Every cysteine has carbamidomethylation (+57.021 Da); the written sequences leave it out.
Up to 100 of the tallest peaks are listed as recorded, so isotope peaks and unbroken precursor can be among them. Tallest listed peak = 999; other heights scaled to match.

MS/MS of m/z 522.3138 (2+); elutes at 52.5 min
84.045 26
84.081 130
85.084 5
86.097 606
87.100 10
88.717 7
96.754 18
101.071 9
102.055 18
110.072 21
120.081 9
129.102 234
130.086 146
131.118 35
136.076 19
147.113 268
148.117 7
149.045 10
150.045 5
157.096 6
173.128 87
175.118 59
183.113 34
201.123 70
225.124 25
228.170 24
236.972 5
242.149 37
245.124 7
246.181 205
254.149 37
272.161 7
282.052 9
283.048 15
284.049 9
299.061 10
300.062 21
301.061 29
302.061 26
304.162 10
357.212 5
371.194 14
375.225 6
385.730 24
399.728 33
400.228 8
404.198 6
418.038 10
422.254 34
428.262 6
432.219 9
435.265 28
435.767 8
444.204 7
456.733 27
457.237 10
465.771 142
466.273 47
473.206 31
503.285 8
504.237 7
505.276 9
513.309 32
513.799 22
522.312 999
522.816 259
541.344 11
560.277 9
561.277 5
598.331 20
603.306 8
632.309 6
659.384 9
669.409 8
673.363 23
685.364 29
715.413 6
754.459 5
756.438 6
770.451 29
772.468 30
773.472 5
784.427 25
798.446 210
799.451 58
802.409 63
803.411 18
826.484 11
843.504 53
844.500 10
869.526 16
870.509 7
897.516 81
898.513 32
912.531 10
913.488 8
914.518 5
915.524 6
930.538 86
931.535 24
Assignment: ISALRQEVK
Posterior probability: 0.99
Elemental formula: C45H82N14O14
Theoretical neutral mass: 1042.6135 Da
Share of listed intensity explained: 83%
Backbone bonds with an ion: 8 of 8
Order not fixed by the main ion series: none
Identified fragments: imm. E-H2O = 84.045; imm. K-NH3 = 84.081; imm. K-NH3 isotope = 85.084; imm. L/I = 86.097; imm. L/I isotope = 87.100; imm. Q = 101.071; imm. E = 102.055; y1-H2O = 129.102; y1-NH3 = 130.086; y1 = 147.113; y1 isotope = 148.117; a2 = 173.128; b2-H2O = 183.113; b2 = 201.123; y2-H2O = 228.170; y2 = 246.181; b3-H2O = 254.149; b3 = 272.161; y3-H2O = 357.212; y3 = 375.225; b7^2 = 399.728; b7^2 isotope = 400.228; y7^2 = 422.254; internal-SALR = 428.262; y8^2 = 465.771; y8^2 isotope = 466.273; y4 = 503.285; parent-H2O^2 = 513.309; parent-NH3^2 = 513.799; parent^2 = 522.312; parent^2 isotope = 522.816; b5 = 541.344; y5 = 659.384; b6 = 669.409; y6-H2O = 754.459; a7 = 770.451; y6 = 772.468; y6 isotope = 773.472; b7 = 798.446; b7 isotope = 799.451; y7-NH3 = 826.484; y7 = 843.504; a8 = 869.526; b8 = 897.516; b8 isotope = 898.513; y8-H2O = 912.531; y8 = 930.538; y8 isotope = 931.535
Likely interfering peptide: IQELQQER, 2+, precursor 522.28. Ions: y1 = 175.118; b2 = 242.149; y2 = 304.162; b3 = 371.194; y3 = 432.219; y4 = 560.277; y5 = 673.363; y6 = 802.409

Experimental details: The sample comes from Trichoplax sp. H2. Sample details: material: whole animals. Proteolysis: trypsin. MS2 spectra: HCD, acquired on Q Exactive.